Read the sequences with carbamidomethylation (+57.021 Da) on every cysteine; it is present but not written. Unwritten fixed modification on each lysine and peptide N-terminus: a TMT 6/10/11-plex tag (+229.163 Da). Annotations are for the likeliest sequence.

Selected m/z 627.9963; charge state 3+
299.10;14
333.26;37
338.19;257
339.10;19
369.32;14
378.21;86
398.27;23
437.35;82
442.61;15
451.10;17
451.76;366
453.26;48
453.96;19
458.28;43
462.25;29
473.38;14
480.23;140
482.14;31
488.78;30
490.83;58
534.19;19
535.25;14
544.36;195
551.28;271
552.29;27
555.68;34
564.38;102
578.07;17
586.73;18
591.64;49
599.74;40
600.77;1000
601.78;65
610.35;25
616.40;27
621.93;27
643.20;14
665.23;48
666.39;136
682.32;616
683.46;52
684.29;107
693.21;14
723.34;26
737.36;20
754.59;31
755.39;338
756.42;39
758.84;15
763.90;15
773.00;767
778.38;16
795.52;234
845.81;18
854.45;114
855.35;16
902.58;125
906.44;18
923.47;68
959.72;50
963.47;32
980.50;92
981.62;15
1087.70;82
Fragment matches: y2 338.19, b5^2+ 378.21, y6^2+ 398.27, y3 437.35, b6^2+ 451.76, b2 458.28, y7^2+ 462.25, b7^2+ 480.23, y8^2+ 490.83, b8^2+ 544.36, y4 551.28, y4 isotope 552.29, y9^2+ 564.38, y10^2+ 599.74, b9^2+ 600.77, y5-NH3 665.23, b10^2+ or b4-H2O 666.39, y5 682.32, y5 isotope 683.46, b4 684.29, b11^2+ 723.34, b5-H2O 737.36, b5 755.39, b5 isotope 756.42, b12^2+ 773.00, y6 795.52, b13^2+ 854.45, b6 902.58, y7 923.47, y8-NH3 963.47, y8 980.50, y8 isotope 981.62, b8 1087.70
Candidate: DLPEAFGQLMNVYR
Reliability: 0.99
Mods: only the fixed ones | Chemical formula: C82[13C]4H133N20[15N]O24S | Precursor mass error: +0.7 ppm | Cleavages seen: 11 of 13 | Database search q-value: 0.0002 | Neutral mass: 1880.967 Da

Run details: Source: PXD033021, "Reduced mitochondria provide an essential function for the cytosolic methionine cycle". Sample origin: Paratrimastix pyriformis. The peptides come from proteins digested with trypsin. MS/MS on Orbitrap Fusion, fragmentation by CID. The fragment scans are low resolution (about ±0.5 m/z).